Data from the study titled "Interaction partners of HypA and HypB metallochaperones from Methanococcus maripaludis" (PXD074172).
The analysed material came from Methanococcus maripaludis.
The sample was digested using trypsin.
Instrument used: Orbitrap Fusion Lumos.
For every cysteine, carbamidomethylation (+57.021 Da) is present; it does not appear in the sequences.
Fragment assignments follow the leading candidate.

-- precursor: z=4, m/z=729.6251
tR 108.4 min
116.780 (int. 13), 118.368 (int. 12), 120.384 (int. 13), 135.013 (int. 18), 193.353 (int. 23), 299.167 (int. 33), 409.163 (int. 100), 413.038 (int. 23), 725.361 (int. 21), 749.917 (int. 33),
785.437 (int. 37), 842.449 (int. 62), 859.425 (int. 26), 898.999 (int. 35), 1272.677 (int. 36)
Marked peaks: parent-NH3(4+) (725.361), y13(2+) (749.917), y14(2+) (785.437), y15(2+) (842.449), y7 (859.425), y16(2+) (898.999), y11 (1272.677)
Putative peptide: MHELSYATSVLNAILDAVKQQEELGR
Conf.: 0.60
Competing matches: none of these [0.40]
Neutral mass: 2914.471 Da